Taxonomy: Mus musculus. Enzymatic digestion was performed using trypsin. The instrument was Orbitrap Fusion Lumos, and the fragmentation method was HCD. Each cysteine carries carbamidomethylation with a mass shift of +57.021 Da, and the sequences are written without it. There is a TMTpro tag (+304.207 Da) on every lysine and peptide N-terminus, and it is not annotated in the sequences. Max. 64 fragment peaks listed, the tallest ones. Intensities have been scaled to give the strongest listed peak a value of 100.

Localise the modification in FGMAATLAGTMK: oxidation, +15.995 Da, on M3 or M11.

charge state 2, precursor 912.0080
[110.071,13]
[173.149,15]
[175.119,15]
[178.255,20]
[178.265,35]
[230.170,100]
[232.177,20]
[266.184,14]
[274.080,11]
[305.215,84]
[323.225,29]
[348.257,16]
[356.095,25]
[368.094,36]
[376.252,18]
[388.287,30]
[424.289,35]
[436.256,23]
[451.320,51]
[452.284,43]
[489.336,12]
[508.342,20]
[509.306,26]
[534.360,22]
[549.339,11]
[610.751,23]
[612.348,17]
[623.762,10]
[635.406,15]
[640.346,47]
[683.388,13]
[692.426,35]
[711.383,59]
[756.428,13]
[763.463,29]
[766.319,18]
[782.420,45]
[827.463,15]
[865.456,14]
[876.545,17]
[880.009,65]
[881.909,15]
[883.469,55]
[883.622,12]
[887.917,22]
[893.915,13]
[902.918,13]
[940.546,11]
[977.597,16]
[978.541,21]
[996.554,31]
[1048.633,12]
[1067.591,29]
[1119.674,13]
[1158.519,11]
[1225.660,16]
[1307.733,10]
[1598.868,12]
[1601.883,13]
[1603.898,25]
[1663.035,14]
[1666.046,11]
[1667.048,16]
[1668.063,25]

Answer: M11 (FGMAATLAGTM[Oxidation]K). Ion(s) b3 at 640.346, b4 at 711.383 and b6 at 883.469: match for M11, no match for M3.

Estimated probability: 0.99
Ion assignments: whole tag (305.215), a1 (424.289), y1 (451.320), b1 (452.284), b2 (509.306), y2-CH4SO (534.360), a3 (612.348), y3-CH4SO (635.406), b3 (640.346), a4 (683.388), y4-CH4SO (692.426), b4 (711.383), y4 (756.428), y5-CH4SO (763.463), b5 (782.420), y5 (827.463), b6-H2O (865.456), y6-CH4SO (876.545), precursor-CH4SO^2+ (880.009), b6 (883.469), y6 (940.546), y7-CH4SO (977.597), b7-H2O (978.541), b7 (996.554), y8-CH4SO (1048.633), b8 (1067.591), y9-CH4SO (1119.674), b10 (1225.660), y11-CH4SO (1307.733)